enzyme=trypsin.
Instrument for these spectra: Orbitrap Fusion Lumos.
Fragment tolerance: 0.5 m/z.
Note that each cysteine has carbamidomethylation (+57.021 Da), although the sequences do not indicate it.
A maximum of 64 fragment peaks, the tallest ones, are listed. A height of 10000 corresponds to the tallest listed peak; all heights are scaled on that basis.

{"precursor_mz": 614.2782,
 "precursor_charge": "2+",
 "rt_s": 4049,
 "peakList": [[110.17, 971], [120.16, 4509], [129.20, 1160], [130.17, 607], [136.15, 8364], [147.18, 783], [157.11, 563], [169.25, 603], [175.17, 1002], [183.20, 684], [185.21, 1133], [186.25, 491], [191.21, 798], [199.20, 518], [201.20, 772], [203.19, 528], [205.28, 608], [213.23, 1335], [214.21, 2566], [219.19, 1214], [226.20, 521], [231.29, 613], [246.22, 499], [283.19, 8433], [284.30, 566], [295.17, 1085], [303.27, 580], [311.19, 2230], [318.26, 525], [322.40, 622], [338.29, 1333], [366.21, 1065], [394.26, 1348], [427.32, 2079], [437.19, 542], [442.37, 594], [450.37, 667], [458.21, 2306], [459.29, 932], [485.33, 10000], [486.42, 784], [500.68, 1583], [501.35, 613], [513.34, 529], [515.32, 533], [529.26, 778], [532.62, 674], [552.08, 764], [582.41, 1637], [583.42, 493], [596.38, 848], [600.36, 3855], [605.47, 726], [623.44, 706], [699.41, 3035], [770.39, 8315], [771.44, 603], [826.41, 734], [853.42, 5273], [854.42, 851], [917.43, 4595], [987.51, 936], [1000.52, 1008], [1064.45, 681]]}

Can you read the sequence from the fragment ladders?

The precursor's neutral mass is 1226.542 Da, given m/z 614.2782 and charge 2+.

y series, reading in from the C-terminus, initial value water plus a proton (19.018):
y ion 485.33: +466.31 = residues left unassigned
y ion 600.36: +115.03 = D
y ion 699.41: +99.05 = V
y ion 770.39: +70.98 = A
y ion 917.43: +147.04 = possibly F, or M(+15.99)
y ion 1064.45: +147.02 = F
What remains between the final y ion and the whole peptide (MH+)? 163.10 = Y

b ladder from the N-terminus, baseline proton = 1.007:
b2 311.19: +310.18 = tentatively F + Y, or M(+15.99) + Y, order unknown
b3 458.21: +147.02 = possibly F, or M(+15.99)
b4 529.26: +71.05 = A

Reading, N- to C-terminus: YF[gap 147.02]AVD[gap 466.31] (unresolved stretches are given as masses).

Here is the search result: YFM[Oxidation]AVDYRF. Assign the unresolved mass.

147.02 = M[Oxidation] (calculated 147.035)
466.31 = YRF (calculated 466.233)
Calculated mass 1226.543 Da; observed 1226.542 Da.

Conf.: very high, 99%
Annotated peaks:
| m/z | ion |
|---|---|
| 120.16 | F immonium |
| 283.19 | a2 |
| 311.19 | b2 |
| 458.21 | b3 |
| 485.33 | y3 |
| 486.42 | y3 isotope |
| 501.35 | a4 |
| 529.26 | b4 |
| 582.41 | y4-H2O |
| 583.42 | y4-H2O isotope |
| 600.36 | y4 |
| 605.47 | precursor-H2O 2+ |
| 699.41 | y5 |
| 770.39 | y6 |
| 771.44 | y6 isotope |
| 917.43 | y7 |
| 1064.45 | y8 |